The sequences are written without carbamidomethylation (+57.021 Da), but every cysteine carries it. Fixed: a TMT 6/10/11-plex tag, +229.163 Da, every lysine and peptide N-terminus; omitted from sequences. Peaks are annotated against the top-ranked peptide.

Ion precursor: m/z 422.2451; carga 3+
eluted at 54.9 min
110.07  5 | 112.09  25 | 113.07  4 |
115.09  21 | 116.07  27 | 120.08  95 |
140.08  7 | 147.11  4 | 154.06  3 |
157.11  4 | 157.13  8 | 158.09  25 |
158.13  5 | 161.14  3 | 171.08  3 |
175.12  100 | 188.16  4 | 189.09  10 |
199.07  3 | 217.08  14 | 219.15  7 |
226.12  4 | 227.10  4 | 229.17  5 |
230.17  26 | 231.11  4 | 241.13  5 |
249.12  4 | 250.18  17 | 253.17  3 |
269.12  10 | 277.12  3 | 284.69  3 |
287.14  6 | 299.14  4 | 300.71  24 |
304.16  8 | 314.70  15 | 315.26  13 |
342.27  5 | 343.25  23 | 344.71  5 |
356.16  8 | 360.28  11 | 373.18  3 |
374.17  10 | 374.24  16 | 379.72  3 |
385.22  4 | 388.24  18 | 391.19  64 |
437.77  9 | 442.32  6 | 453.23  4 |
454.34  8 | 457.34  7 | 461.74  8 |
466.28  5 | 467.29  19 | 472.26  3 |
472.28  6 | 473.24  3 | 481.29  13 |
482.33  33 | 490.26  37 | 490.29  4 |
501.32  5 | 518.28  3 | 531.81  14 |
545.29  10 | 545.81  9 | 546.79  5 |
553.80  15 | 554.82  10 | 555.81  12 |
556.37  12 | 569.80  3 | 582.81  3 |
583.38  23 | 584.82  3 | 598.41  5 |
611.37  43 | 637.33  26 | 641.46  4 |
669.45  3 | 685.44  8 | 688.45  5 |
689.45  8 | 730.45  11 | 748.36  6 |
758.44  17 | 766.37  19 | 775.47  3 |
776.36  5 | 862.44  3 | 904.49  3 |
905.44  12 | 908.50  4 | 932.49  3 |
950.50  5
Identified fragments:
- 175.12: y1 +R
- 304.16: y2 +E
- 391.19: y3 +S
- 490.26: y4 +V
- 637.33: y5 +F
- 766.37: y6 +E
- 461.74: y7²⁺ +R
- 343.25: b1 +I
- 250.18: b2²⁺ +R
- 314.70: b3²⁺ +E
- 775.47: b4 +F
- 388.24: b4²⁺
- 437.77: b5²⁺ +V
- 481.29: b6²⁺ +S
- 545.81: b7²⁺ +E
- 157.11: y1-H2O
- 158.09: y1-NH3
- 287.14: y2-NH3
- 373.18: y3-H2O
- 374.17: y3-NH3
- 472.26: y4-H2O
- 473.24: y4-NH3
- 748.36: y6-H2O
- 905.44: y7-NH3
- 453.23: y7-NH3²⁺
- 482.33: b2-NH3
- 611.37: b3-NH3
- 758.44: b4-NH3
- 379.72: b4-NH3²⁺
- 472.28: b6-H2O²⁺
- 315.26: a1
- 189.09: int SE-CO
- 199.07: int SE-H2O
- 217.08: int SE
- 249.12: int EF-CO
- 277.12: int EF
- 112.09: imm R-NH3
- 120.08: imm F
- 230.17: cleaved tag
Candidate sequences:
1. IREFVSER - 0.99
Formula: C53[13C]4H94N15[15N]O16 | Monoisotopic mass: 1263.7138 Da | Error: -0.3 ppm | Matched intensity: 62% | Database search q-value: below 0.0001 | From protein: Large ribosomal subunit protein mL45 (mRpL45, Q9VCX3)

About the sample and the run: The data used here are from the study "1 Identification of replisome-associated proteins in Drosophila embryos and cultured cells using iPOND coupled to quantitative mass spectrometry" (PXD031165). Organism: Drosophila melanogaster. Sample conditions: extract: iPOND streptavidin pull-down of EdU-labelled nascent chromatin; multiplexed conditions: EdU pulse and thymidine chase replicates. For digestion, trypsin was used. The spectra were recorded with HCD fragmentation.